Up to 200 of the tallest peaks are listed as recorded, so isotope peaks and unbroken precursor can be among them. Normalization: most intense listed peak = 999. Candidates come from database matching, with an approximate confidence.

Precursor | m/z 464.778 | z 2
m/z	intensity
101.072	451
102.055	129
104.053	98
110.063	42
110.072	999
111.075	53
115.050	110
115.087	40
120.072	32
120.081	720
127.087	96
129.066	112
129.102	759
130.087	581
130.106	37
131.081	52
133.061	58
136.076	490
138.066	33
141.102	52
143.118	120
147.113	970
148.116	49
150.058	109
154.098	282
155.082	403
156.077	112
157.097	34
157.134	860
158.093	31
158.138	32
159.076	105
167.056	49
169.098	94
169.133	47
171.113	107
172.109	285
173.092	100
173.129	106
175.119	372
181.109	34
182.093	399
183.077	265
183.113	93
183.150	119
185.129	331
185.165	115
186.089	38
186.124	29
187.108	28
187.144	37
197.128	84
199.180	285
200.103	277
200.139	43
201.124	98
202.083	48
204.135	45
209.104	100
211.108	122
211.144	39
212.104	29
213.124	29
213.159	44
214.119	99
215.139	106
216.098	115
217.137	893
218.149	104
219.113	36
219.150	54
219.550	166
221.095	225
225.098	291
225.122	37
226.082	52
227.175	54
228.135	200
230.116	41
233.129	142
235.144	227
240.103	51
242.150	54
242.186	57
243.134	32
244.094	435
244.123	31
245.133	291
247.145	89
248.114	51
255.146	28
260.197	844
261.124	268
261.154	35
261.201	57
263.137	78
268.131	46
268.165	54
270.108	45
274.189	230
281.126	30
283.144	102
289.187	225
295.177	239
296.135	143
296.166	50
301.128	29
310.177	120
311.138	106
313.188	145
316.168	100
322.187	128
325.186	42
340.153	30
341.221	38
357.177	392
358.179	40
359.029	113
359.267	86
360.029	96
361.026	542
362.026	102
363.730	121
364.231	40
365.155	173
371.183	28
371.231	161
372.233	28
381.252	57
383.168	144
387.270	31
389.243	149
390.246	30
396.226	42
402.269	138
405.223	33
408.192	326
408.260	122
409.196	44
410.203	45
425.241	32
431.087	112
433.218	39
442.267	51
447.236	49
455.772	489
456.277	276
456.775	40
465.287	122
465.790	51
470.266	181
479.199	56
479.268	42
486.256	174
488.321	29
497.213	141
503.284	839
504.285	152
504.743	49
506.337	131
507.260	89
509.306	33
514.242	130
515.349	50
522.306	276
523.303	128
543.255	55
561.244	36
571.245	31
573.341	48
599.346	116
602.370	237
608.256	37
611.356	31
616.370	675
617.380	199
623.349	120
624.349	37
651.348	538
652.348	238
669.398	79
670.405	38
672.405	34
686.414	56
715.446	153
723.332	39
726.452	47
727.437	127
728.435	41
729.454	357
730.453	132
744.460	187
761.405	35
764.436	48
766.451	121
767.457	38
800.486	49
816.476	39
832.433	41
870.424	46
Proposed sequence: QALINELK (99%)
PTMs: none
Elemental formula: C41H73N11O13
Monoisotopic mass: 927.5389 Da
Share of listed intensity explained: 37%
Neutral mass: 927.541 Da
Order not fixed by the main ion series: none
Identified fragments:
101.072,a1
102.055,immonium E
129.102,y1-18
130.087,y1-17
130.106,y1-18 isotope
147.113,y1
148.116,y1 isotope
172.109,a2
182.093,b2-18
183.077,b2-17
200.103,b2
242.186,y2-18
260.197,y2
261.201,y2 isotope
295.177,b3-18
313.188,b3
341.221,LIN internal
357.177,INE internal
358.179,INE internal isotope
371.231,y3-18
372.233,y3-18 isotope
389.243,y3
390.246,y3 isotope
408.260,b4-18
455.772,precursor-18^2
456.277,precursor-18^2 isotope
456.775,precursor-18^2 2nd isotope
470.266,LINE internal
486.256,y4-17
503.284,y4
504.285,y4 isotope
522.306,b5-18
599.346,y5-17
616.370,y5
651.348,b6-18
652.348,b6-18 isotope
729.454,y6
730.453,y6 isotope
764.436,b7-18
800.486,y7
Likely also present: HSASNQPYFVLK (3+, m/z 464.24): b2 225.098, b3 296.135, y3 359.267, b4 383.168, b5 497.213, y4 506.337, y5 669.398, y6 766.451

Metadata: The digestion used trypsin. Spectra from Q Exactive.